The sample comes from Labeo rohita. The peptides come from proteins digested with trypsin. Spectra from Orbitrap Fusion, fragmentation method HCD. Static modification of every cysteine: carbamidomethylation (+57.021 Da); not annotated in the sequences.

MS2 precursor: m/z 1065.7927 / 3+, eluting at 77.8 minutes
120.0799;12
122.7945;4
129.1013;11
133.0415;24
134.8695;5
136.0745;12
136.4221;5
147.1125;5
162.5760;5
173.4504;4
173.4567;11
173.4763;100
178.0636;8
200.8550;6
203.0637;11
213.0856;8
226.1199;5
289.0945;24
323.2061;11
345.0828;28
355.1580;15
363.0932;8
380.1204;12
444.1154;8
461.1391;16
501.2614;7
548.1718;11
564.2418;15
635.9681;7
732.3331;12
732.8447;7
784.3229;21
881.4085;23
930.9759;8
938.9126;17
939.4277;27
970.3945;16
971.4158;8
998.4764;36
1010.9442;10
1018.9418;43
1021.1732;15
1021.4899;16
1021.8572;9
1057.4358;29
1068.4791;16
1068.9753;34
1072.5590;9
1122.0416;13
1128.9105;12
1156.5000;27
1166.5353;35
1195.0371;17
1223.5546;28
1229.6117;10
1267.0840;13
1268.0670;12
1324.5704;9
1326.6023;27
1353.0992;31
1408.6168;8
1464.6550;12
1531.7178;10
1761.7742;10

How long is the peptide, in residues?
Residue count: 30.

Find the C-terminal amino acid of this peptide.
That is lysine (K).

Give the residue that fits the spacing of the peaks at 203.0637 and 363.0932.
The peaks are 160.0295 apart, matching cysteine (C) with carbamidomethylation with residue mass 160.0306.

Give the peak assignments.
| m/z | ion |
|---|---|
| 147.1125 | y1 +K |
| 564.2418 | y5 |
| 784.3229 | y7 +GY |
| 970.3945 | y8 +W |
| 1057.4358 | y9 +S |
| 1156.5000 | y10 +V |
| 1326.6023 | y12 +GI |
| 732.3331 | y13++ +H |
| 881.4085 | y16++ +GQL |
| 938.9126 | y17++ +N(deam) |
| 1018.9418 | y18++ +C |
| 1068.4791 | y19++ +V |
| 1166.5353 | y21++ +PV |
| 1195.0371 | y22++ +G |
| 1223.5546 | y23++ +G |
| 1267.0840 | y24++ +S |
| 1324.5704 | y25++ +D |
| 1353.0992 | y26++ +G |
| 203.0637 | b2 +DS |
| 363.0932 | b3 +C |
| 548.1718 | b5 +QG |
| 129.1013 | y1-H2O |
| 1408.6168 | y27-NH3++ |
| 345.0828 | b3-H2O |
| 289.0945 | int(CQ) |
| 461.1391 | int(CQGD) |
| 133.0415 | C(cam) immonium |
| 136.0745 | Y immonium |
| 1068.9753 | y19++ isotope |

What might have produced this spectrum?
#1 DSCQGDSGGPVVCN(deam)GQLHGIVSWGYGCAEK: 95%

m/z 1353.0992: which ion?
The peak at m/z 1353.0992 is assigned to y26++, which represents the last 26 residues (GDSGGPVVCNGQLHGIVSWGYGCAEK), charge 2+.

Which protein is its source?
trypsin (ROHU_005028, A0A498NDD9), residues 218 to 247 (other genes whose proteins hold it: 2).